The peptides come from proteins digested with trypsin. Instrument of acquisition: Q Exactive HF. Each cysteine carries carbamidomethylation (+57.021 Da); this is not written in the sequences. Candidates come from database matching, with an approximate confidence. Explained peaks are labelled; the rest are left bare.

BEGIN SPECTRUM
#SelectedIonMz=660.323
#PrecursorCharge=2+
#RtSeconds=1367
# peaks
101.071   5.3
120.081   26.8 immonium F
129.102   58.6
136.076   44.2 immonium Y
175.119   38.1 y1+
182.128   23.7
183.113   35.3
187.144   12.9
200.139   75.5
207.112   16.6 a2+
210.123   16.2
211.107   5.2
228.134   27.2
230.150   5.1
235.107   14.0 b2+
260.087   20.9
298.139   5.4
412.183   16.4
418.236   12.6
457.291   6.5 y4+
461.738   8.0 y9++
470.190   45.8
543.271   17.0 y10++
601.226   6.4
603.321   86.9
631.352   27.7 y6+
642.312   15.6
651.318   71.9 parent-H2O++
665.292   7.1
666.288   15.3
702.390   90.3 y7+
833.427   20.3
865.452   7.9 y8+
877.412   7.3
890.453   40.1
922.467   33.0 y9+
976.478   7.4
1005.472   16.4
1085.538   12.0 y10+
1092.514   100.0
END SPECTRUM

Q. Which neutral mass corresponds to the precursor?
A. The neutral mass is 1318.631 Da, from (m/z − 1.00728) × 2.

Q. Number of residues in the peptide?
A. Its length is 12 residues.

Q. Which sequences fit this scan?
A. FSYGYASSPGKR (confident, 99%)